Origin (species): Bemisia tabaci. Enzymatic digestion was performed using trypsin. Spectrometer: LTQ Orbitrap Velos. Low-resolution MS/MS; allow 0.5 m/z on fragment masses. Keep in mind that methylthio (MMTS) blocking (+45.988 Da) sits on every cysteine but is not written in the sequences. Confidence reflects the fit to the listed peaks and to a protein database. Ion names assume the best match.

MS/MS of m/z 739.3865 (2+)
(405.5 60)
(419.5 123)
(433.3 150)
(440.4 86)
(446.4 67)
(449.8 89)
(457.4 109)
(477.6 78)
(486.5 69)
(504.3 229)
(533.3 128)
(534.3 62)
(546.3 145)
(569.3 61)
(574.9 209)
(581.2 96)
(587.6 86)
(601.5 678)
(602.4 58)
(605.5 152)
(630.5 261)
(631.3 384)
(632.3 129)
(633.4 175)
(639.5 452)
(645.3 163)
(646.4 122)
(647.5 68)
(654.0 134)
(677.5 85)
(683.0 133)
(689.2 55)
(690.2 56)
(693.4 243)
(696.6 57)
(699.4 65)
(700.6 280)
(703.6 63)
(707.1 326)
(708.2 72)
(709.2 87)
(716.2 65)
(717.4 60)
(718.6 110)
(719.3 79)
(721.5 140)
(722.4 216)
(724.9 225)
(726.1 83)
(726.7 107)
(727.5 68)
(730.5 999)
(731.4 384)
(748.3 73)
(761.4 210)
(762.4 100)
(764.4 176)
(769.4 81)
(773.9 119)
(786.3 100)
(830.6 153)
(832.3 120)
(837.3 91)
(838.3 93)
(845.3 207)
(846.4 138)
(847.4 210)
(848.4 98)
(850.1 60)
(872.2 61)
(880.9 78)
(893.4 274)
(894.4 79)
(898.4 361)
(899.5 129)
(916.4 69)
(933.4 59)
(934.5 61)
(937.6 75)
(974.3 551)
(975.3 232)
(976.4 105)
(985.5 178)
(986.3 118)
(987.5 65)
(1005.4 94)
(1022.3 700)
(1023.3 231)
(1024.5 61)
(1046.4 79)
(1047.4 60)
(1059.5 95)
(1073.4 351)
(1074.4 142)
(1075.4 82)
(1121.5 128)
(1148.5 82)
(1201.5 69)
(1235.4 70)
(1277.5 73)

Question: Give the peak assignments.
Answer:
b4	504.3
y10²⁺	601.5
y5	631.3
y5+i	632.3
b5	633.4
y11²⁺	683.0
prec-H2O²⁺	730.5
b6	748.3
y7	845.3
y7+i	846.4
b7	847.4
b7+i	848.4
y8	974.3
y8+i	975.3
b9	1059.5
y9	1073.4
y9+i	1074.4
y10	1201.5

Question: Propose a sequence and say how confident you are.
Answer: IYKVEDVPDLMR [secure]